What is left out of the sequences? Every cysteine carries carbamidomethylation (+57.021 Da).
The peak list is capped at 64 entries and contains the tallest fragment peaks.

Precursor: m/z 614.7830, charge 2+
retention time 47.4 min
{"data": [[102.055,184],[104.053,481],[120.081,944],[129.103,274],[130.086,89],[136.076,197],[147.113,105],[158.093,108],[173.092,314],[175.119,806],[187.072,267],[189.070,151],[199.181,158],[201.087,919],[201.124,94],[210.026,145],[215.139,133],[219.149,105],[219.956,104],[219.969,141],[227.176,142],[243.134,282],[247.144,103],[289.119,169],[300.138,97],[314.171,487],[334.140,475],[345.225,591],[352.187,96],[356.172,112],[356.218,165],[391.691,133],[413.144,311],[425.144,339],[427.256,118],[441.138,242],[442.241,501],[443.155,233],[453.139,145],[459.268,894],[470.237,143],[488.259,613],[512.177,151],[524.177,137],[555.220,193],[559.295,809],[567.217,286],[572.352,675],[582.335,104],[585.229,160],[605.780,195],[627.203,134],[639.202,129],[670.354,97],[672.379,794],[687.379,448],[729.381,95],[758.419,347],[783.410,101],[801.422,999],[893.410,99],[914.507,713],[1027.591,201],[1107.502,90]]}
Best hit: MSVEADINGLR with an aluminium ion in place of three protons (+23.958 Da); the site is not settled
Probability correct: 0.90
Observed mass: 1227.551 Da
Fragment assignments: imm. M at 104.05; y1-17 at 158.09; y1 at 175.12; b3-18 at 300.14; y3 at 345.23; y4-17 at 442.24; b4-18 at 453.14; y4 at 459.27; b5-18 at 524.18; y5 at 572.35; prec-18^2 at 605.78; b6-18 at 639.20; y6-17 at 670.35; y6 at 687.38; y7 at 758.42; y8-18 at 893.41

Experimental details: The sample material stems from Homo sapiens. Conditions of this sample: material: skin epidermis. Enzyme used for proteolysis: trypsin. Acquisition details: instrument Q Exactive, fragmentation HCD.